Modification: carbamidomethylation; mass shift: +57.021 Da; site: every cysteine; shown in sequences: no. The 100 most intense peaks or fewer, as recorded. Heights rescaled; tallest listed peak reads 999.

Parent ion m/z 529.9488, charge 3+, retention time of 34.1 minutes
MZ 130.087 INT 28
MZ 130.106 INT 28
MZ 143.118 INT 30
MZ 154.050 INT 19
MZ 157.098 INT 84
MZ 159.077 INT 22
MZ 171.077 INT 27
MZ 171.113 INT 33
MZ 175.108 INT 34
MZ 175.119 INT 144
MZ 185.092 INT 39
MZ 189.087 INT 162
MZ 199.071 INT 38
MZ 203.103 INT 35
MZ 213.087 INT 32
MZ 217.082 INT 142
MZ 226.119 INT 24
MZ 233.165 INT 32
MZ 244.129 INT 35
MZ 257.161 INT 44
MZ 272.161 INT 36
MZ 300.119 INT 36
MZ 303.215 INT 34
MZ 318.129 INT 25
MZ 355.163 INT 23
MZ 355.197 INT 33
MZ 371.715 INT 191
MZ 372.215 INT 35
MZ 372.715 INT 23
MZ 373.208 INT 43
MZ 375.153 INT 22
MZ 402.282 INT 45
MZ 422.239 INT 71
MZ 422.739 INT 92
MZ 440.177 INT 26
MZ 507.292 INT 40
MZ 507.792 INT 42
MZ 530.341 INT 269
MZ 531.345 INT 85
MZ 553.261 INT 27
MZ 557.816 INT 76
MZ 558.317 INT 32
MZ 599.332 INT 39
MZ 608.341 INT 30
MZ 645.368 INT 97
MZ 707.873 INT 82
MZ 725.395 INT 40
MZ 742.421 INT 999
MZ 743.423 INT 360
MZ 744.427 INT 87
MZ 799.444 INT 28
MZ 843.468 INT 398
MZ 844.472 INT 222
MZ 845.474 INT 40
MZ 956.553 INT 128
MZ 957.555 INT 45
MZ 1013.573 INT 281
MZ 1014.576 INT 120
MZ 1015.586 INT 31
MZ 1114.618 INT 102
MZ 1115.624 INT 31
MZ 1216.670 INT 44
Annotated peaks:
742.421	y6
843.468	y7
743.423	y6 M+1
1013.573	y9
844.472	y7 M+1
371.715	y6++
189.087	SE-CO internal
175.119	y1
217.082	SE internal
956.553	y8
1014.576	y9 M+1
1114.618	y10
645.368	y5
744.427	y6 M+2
157.098	b2
557.816	y10++
422.239	y7++
957.555	y8 M+1
402.282	y3
257.161	y4-NH3++
373.208	TTGL internal
507.792	y9++ M+1
507.292	y9++
845.474	y7 M+2
725.395	y6-NH3
185.092	PD-CO internal
599.332	y11-H2O++
199.071	SE-H2O internal
272.161	TGL internal
300.119	SET-H2O internal
372.215	y6++ M+1
244.129	b3
203.103	TT internal
175.108	TT-CO internal
303.215	y2
171.113	GL internal
558.317	y10++ M+1
213.087	PD internal
1115.624	y10 M+1
1015.586	y9 M+2
143.118	GL-CO internal
608.341	y11++
318.129	SET internal
226.119	b3-H2O
372.715	y6++ M+2
355.163	b4-H2O
159.077	TG internal
Suggested sequence: GVSETTGLTPDQVKR (0.99)
Modifications: none | Chemical formula: C66H114N20O25 | Calculated mass: 1586.8264 Da | Cleavages seen: 12 of 14 | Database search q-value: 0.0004 | From protein: Sarcoplasmic/endoplasmic reticulum calcium ATPase 1 (Atp2a1, Q8R429) | Termini: one end was not made by the enzyme | Residues whose order the peaks leave open: G1-V2, D11-Q12

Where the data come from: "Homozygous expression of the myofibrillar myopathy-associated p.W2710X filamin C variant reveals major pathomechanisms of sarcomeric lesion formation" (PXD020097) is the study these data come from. Derived from Mus musculus. Sample details: material: soleus muscle fiber sarcoplasm, laser-microdissected; extract: tryptic digest. Digestion protease: trypsin. Measurements were performed with Q Exactive as the instrument.